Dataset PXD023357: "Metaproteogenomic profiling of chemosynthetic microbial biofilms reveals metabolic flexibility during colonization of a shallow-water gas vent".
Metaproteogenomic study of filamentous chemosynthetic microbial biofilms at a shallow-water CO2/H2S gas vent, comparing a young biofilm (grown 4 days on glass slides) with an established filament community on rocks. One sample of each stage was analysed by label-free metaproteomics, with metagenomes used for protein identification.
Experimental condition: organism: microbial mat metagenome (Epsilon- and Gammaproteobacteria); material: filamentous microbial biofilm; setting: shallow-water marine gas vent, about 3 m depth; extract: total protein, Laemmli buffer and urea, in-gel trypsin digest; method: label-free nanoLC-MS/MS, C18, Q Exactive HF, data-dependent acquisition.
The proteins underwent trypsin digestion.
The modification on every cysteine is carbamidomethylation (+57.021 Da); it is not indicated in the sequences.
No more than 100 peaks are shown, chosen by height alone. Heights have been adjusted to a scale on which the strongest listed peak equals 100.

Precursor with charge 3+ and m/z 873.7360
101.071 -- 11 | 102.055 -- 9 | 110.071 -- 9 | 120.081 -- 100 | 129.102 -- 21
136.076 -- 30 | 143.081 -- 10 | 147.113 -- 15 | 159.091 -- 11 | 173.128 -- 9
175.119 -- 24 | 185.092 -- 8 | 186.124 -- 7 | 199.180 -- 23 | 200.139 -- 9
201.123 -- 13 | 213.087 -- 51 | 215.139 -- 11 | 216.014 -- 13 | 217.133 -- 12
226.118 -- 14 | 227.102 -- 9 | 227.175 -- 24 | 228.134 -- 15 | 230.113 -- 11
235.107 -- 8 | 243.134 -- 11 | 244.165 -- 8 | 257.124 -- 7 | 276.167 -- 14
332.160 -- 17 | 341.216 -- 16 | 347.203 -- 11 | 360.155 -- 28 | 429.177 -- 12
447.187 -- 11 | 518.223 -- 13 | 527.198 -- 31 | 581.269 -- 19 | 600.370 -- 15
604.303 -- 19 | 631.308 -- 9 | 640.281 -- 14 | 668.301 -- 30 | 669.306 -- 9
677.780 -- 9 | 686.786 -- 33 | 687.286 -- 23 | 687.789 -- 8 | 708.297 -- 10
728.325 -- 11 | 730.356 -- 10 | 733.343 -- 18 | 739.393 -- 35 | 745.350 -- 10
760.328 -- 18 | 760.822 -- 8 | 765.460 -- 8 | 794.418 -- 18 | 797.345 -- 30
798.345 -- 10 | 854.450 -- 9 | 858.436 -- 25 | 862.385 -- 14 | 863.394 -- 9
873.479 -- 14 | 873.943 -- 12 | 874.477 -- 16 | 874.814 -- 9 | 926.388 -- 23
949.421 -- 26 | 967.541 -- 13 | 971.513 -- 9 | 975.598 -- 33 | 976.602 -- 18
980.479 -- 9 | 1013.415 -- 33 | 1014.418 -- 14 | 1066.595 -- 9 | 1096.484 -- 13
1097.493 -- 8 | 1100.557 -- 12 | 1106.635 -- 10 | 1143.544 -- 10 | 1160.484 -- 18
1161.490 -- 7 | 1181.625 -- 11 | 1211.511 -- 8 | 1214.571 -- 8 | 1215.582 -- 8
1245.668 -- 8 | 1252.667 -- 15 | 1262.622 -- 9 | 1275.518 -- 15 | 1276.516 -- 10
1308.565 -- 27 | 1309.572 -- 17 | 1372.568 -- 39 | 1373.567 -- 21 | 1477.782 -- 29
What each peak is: y1+ at 175.119, y2+ at 276.167, y3+ at 347.203, y8+ at 926.388, y9+ at 1013.415, y10+ at 1160.484, y11+ at 1275.518, y12+ at 1372.568, y12++ at 686.786, y13++ at 760.328, y21+++ at 798.345, b2+ at 227.175, b3+ at 341.216, b8+ at 858.436, b9+ at 971.513, b10+ at 1100.557, y8-CH4SO+ at 862.385, y9-CH4SO+ at 949.421, y10-CH4SO+ at 1096.484, y11-CH4SO+ at 1211.511, y12-CH4SO+ at 1308.565, y12-H2O++ at 677.780, y13-CH4SO++ at 728.325, a2+ at 199.180, internal PDF at 360.155, internal PDFS at 447.187, internal PDFSA at 518.223, internal PDFSAI at 631.308, imm(E) at 102.055, imm(F) at 120.081, y12++ isotope at 687.286, y12++ 2nd isotope at 687.789, y8-CH4SO+ isotope at 863.394, y9+ isotope at 1014.418, y10-CH4SO+ isotope at 1097.493, y10+ isotope at 1161.490, y11+ isotope at 1276.516, y12-CH4SO+ isotope at 1309.572, y12+ isotope at 1373.567
Interpretation: LLNPDFSAIEFPDFSDTSEM(ox)ATR, probability 0.98
Monoisotopic mass: 2618.1846 Da | Matched intensity: 46% | Cleavages seen: 13 of 22 | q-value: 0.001 | Precursor neutral mass: 2618.186 Da | Stretches of unproven order: P4-A8, D16-M20
Further peaks fit a co-eluting peptide: AAQPQADVLLNFASFR, charge 2, m/z 874.46; its peaks: b2+ at 143.081, y7+ at 854.450, y8+ at 967.541, y10+ at 1181.625, y11+ at 1252.667, y13+ at 1477.782